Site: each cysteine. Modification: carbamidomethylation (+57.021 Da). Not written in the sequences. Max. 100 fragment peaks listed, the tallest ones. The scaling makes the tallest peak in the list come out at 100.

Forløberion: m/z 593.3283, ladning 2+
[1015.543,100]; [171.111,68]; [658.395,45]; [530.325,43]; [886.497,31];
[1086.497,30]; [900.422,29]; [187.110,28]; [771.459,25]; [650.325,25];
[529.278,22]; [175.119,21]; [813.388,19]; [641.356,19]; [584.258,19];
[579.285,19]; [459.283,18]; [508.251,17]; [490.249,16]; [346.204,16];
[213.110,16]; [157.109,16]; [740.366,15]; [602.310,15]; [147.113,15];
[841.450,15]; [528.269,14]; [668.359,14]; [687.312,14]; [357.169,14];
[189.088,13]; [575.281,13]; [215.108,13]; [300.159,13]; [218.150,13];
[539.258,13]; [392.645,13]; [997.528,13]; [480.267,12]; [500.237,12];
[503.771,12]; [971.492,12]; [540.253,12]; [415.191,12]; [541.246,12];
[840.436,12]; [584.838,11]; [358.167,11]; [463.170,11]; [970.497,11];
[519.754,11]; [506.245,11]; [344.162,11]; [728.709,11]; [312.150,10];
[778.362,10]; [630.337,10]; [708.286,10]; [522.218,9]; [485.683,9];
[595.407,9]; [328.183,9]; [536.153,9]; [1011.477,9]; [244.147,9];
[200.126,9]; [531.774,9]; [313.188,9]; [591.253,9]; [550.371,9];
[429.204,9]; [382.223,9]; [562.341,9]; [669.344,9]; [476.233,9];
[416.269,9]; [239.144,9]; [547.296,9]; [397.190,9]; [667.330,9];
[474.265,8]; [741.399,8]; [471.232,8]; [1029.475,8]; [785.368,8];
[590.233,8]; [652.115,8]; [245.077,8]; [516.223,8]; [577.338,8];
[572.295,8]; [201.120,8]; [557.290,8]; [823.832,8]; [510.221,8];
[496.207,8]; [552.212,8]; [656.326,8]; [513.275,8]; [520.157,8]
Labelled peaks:
y_1 +K: 147.113
y_2 +A: 218.150
y_3 +Q: 346.204
y_5 +AL: 530.325
y_6 +Q: 658.395
y_7 +L: 771.459
y_8 +D: 886.497
y_9 +E: 1015.543
b_2 +AV: 171.111
b_3 +E: 300.159
b_5 +DL: 528.269
b_6 +Q: 656.326
b_8 +AL: 840.436
y_2-17: 201.120
y_6-17: 641.356
y_9-18: 997.528
int(LQA): 313.188
Best hit: AVEDLQALQAK
Confidence in the match: 0.99
Mass error: +1.6 ppm
Taxon: Toxoplasma gondii
Precursor neutral mass: 1184.642 Da
Another precursor seems to contribute: VGESYAAFADR, 2+, precursor 593.28. Ions: y_1 175.119, y_4 508.251, y_5 579.285, y_6 650.325, y_7 813.388, y_8 900.422

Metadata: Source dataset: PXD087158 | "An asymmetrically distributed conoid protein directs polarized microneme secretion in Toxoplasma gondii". Organism: Toxoplasma gondii ME49. Biotinylated proteins enriched on streptavidin magnetic beads, separated by SDS-PAGE, in-gel reduced, alkylated and trypsin-digested; peptides analysed by LC-MS/MS on Orbitrap Astral and Orbitrap Eclipse. The protease used was trypsin.